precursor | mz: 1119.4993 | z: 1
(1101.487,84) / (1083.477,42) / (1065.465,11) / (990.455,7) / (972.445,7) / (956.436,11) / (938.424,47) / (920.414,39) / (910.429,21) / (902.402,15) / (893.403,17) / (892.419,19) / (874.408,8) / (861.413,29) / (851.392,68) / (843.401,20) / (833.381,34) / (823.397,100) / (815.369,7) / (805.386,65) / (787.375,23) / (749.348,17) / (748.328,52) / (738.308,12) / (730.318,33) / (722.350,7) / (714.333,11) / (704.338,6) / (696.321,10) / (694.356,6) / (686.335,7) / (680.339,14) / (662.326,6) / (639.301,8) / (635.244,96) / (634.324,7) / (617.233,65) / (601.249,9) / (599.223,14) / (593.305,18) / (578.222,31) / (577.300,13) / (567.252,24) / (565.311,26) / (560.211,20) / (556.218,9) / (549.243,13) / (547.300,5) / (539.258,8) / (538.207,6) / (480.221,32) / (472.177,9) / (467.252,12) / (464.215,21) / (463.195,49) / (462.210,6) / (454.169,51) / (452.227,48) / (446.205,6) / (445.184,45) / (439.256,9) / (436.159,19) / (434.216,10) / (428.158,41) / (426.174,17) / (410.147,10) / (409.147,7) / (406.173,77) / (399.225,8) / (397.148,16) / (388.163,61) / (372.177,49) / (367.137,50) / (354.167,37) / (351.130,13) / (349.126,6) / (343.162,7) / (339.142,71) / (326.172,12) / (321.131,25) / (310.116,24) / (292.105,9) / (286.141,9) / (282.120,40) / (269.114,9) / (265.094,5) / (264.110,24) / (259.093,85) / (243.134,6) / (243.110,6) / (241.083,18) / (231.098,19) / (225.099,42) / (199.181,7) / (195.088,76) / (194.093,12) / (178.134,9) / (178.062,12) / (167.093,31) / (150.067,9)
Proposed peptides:
  EELLGDGHSY (secure)
Modifications: none
Calculated mass: 1118.4880 Da
Mass error: +3.6 ppm
Protein match: Proteasome subunit beta type-4 (PSMB4, P28070)
Peaks accounted for: 269.114: y2 +SY | 406.173: y3 +H | 463.195: y4 +G | 578.222: y5 +D | 635.244: y6 +G | 748.328: y7 +L | 861.413: y8 +L | 990.455: y9 +E | 259.093: b2 +EE | 372.177: b3 +L | 714.333: b7 | 851.392: b8 +H | 938.424: b9 +S | 388.163: y3-H2O | 445.184: y4-H2O | 560.211: y5-H2O | 617.233: y6-H2O | 730.318: y7-H2O | 843.401: y8-H2O | 972.445: y9-H2O | 639.301: b6-H2O | 696.321: b7-H2O | 833.381: b8-H2O | 920.414: b9-H2O | 231.098: a2 | 686.335: a7 | 823.397: a8 | 910.429: a9 | 1101.487: p-H2O | 264.110: GHS-H2O internal | 282.120: GHS internal | 286.141: LGD internal | 310.116: DGH internal | 343.162: LGDG internal | 367.137: GDGH internal | 397.148: DGHS internal | 399.225: LLGD internal

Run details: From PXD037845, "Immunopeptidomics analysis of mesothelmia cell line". The sample analysed here came from Homo sapiens. Was there a digestion step? No, the peptides were measured without protease treatment. Instrument | Orbitrap Fusion.